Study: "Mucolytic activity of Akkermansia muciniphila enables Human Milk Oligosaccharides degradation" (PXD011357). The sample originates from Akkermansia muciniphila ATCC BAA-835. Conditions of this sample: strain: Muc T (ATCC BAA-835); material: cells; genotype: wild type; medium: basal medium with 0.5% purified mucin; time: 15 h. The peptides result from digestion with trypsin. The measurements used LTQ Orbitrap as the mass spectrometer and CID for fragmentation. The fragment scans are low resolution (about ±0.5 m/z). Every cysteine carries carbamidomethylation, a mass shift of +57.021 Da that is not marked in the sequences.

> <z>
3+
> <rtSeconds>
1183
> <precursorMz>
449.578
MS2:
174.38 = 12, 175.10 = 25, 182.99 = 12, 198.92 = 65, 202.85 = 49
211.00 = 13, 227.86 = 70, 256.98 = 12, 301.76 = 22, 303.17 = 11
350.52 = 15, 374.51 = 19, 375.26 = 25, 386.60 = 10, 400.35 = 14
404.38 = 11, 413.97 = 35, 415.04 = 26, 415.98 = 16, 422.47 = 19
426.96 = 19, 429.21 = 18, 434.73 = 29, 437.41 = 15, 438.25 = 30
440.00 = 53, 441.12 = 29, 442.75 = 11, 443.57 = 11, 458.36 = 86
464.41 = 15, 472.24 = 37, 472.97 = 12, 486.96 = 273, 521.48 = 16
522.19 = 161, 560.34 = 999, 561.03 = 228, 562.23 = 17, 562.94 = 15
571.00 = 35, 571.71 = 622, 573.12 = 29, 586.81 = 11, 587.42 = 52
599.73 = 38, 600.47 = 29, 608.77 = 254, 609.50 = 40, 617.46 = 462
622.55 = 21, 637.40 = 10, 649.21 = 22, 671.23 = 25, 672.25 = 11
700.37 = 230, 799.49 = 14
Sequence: INFGGQIQGERK
Estimated probability: 99%
Modifications: none
Intensity explained: 47%
Cleavages seen: 2 of 11
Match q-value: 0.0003
Protein: Beta-galactosidase (Amuc_1686, B2UM60)
Organism: Akkermansia muciniphila
Ions assigned: 375.26 (b3) | 458.36 (y8 2+ or b9 2+) | 486.96 (y9 2+) | 560.34 (y10 2+) | 608.77 (y11-H2O 2+ or y11-NH3 2+) | 617.46 (y5 or y11 2+)